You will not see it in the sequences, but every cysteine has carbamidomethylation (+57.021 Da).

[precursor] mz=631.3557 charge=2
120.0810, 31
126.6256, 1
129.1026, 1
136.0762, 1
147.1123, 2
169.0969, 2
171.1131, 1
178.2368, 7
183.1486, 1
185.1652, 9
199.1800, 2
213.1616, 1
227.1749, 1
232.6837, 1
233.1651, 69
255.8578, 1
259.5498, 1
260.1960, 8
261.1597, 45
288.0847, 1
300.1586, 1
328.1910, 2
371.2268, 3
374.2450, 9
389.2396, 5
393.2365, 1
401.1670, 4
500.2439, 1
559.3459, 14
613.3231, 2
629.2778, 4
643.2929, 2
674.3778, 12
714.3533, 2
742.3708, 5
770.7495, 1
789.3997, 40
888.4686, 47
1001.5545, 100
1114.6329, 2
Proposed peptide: FILVDDGLELK (confidence 0.99)
Modified residues: none
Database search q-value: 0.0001
Measured neutral mass: 1260.697 Da
Residues whose order the peaks leave open: G7-L8
Assignments:
120.08: imm F
129.10: y1-18
147.11: y1
171.11: internal GL
185.17: internal LV-28
199.18: internal IL-28
213.16: internal LV
227.17: internal IL
233.17: a2
260.20: y2
261.16: b2
288.08: internal DDG
371.23: y3-18
374.25: b3
389.24: y3
401.17: internal DDGL
559.35: y5
674.38: y6
742.37: b7-18
789.40: y7
888.47: y8
1001.55: y9
1114.63: y10

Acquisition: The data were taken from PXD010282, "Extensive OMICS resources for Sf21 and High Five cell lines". Species in the dataset: Spodoptera frugiperda and Trichoplusia ni. The sample: strain: High Five; material: cells; extract: tryptic peptides, high pH reversed-phase prefractionated; method: MaxQuant Andromeda peak list, HCD FTMS. The protease used was trypsin. Where isotope peaks gave a fragment's charge, it was converted to its singly charged m/z.